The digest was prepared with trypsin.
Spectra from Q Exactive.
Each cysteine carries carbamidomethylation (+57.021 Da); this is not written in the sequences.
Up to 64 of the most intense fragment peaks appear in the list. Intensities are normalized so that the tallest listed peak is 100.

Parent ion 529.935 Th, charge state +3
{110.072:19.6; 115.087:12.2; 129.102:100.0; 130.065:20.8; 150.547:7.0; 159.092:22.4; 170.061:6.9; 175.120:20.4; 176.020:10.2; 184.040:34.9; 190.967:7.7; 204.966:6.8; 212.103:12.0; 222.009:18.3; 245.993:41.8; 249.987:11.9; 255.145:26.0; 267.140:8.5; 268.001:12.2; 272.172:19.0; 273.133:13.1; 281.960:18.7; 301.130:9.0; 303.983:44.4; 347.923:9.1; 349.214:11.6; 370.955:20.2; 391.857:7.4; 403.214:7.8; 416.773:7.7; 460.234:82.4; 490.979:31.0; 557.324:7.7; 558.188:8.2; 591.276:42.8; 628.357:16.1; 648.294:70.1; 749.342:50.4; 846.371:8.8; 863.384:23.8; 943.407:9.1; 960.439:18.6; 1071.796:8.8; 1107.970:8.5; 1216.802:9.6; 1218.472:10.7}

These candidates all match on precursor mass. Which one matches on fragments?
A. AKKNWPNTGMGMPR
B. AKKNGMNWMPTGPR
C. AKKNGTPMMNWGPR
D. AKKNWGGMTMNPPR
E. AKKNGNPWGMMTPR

Option A. Looking at matched b and y ions, we get 10 for A, 2 for B, 2 for C, 4 for D and 2 for E.

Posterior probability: 0.98
Peak assignments: Imm-W 159.092, y1 175.120, int PN 212.103, y2-NH3 255.145, y2 272.172, int NW-CO 273.133, int NW 301.130, y3 403.214, y4 460.234, y5 591.276, b5 628.357, y6 648.294, y7 749.342, y8-NH3 846.371, y8 863.384, y9-NH3 943.407, y9 960.439